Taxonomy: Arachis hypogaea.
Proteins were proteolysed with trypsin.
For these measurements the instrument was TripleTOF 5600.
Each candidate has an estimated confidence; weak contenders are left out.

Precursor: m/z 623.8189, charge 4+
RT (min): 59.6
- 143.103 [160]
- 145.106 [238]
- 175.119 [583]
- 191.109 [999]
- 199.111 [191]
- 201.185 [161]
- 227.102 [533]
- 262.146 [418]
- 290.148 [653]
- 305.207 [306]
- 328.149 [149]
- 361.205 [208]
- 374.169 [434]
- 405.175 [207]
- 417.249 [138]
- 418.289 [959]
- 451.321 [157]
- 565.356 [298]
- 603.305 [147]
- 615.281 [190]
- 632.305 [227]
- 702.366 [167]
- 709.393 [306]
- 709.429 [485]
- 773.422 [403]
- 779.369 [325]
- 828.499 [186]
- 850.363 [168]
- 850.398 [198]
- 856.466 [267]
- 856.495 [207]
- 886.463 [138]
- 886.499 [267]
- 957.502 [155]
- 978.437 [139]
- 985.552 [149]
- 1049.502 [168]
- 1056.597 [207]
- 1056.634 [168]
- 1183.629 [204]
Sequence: [+304.2054]-IFSGFTPEFLAQAFQVDDR (prob. 0.99)
Formula: C109[13C]7H170N27[15N]O33
Theoretical neutral mass: 2491.2690 Da
Error: -9.0 ppm
Explained intensity: 52%
Bonds covered: 12 of 18
Specificity: one end was not made by the enzyme
Order taken from the database: S3-G4, T6-E8, F9-L10, A11-Q12, Q15-V16
Assigned peaks:
y1	175.119
int PE	227.102
y2	290.148
int TPE	328.149
int PEF	374.169
y3	405.175
b1	418.289
b2	565.356
y5-17	615.281
y5	632.305
b4	709.429
y6	779.369
a5	828.499
y7	850.398
b5	856.495
y9	1049.502
b8	1183.629